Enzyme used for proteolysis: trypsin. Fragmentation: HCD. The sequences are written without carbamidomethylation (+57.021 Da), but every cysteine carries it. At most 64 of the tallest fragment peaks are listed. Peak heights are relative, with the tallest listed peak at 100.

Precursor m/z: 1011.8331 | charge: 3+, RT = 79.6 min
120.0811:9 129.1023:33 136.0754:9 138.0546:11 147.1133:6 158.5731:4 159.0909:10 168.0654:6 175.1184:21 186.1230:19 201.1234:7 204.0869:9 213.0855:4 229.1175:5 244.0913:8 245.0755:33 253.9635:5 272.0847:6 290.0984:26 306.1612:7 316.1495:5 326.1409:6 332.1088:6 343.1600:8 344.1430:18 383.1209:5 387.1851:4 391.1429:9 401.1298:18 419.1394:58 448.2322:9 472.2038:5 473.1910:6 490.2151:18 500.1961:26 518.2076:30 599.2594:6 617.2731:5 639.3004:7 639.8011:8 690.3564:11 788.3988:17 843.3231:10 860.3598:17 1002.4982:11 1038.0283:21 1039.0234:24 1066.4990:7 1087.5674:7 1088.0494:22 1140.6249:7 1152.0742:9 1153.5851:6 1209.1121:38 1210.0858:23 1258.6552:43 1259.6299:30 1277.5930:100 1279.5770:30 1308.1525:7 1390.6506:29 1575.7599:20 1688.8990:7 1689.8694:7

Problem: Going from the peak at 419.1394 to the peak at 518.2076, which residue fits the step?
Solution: Peak-to-peak difference 99.0682; matches valine (V), residue mass 99.0684.

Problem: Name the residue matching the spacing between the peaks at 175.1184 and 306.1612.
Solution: The gap comes to 131.0428. The residue that fits is methionine (M), residue mass 131.0405.

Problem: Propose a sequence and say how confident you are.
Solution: SSDEVVNEVASDILGKLPNNFDIEAAMR
How sure: 99%
Other contenders: n/a

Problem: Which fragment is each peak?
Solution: 175.1184 (y1) | 306.1612 (y2) | 448.2322 (y4) | 690.3564 (y6) | 1066.4990 (y9) | 1277.5930 (y11) | 639.3004 (y11++) | 1390.6506 (y12) | 788.3988 (y14++) | 1688.8990 (y15) | 1002.4982 (y18++) | 1038.0283 (y19++) | 1087.5674 (y20++) | 1152.0742 (y21++) | 1209.1121 (y22++) | 1258.6552 (y23++) | 1308.1525 (y24++) | 290.0984 (b3) | 419.1394 (b4) | 518.2076 (b5) | 617.2731 (b6) | 860.3598 (b8) | 272.0847 (b3-H2O) | 401.1298 (b4-H2O) | 500.1961 (b5-H2O) | 599.2594 (b6-H2O) | 843.3231 (b8-NH3) | 391.1429 (a4) | 490.2151 (a5) | 186.1230 (internal GK) | 201.1234 (internal EV-CO) | 229.1175 (internal EV) | 244.0913 (internal NE) | 245.0755 (internal DE) | 316.1495 (internal SDI) | 332.1088 (internal SDE) | 343.1600 (internal VNE) | 344.1430 (internal DEV) | 387.1851 (internal EVAS) | 120.0811 (imm F) | 639.8011 (y11++ iso1)

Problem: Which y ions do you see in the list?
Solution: y1, y2, y4, y6, y9, y11, y12, y14, y15, y18, y19, y20, y21, y22, y23 and y24.

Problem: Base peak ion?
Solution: m/z 1277.5930 is y11: the last 11 residues (PNNFDIEAAMR), charge 1+.

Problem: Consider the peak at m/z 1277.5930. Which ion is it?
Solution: Assignment for m/z 1277.5930: y11, i.e. the last 11 residues (PNNFDIEAAMR), charge 1+.

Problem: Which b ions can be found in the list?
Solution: b3, b4, b5, b6 and b8.